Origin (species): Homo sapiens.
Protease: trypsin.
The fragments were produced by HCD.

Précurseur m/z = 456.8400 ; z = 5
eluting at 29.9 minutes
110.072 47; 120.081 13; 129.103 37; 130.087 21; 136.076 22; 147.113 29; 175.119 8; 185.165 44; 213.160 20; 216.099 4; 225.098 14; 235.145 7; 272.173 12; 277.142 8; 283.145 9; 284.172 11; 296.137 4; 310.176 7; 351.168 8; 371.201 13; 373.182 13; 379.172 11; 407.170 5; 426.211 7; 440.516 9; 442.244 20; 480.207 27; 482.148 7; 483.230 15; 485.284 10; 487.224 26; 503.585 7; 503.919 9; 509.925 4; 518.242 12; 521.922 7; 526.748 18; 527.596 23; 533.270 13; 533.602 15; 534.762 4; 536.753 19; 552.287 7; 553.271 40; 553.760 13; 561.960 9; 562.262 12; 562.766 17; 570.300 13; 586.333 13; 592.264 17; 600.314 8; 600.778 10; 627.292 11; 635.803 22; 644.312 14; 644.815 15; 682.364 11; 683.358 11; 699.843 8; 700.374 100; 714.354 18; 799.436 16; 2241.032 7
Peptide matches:
1. RSENINHNSAFKQAIQASHK, probability 99%
Chemical formula: C96H154N34O31; Share of listed intensity explained: 50%; Cleavages seen: 16 of 19; Organism: Homo sapiens; Neutral mass: 2279.164 Da; Residues whose order the peaks leave open: R1-E3, Q13-A14
Assignments: y1 (147.113), y2 (284.172), y3 (371.201), y4 (442.244), y5 (570.300), b3 (373.182), b4 (487.224), b5 (600.314), b6 (714.354), b7^2 (426.211), b8^2 (483.230), b9^2 (526.748), b10^2 (562.262), b11^2 (635.803), b12^2 (699.843), b14^3 (533.270), y1-H2O (129.103), y1-NH3 (130.087), y5-H2O (552.287), y5-NH3 (553.271), y5-NH3^2 (277.142), b9-NH3^2 (518.242), b10-NH3^2 (553.760), b11-NH3^2 (627.292), int(SH) (225.098), int(ASH) (296.137), immonium H (110.072), immonium F (120.081), b14^3 isotope (533.602), b10^2 isotope (562.766)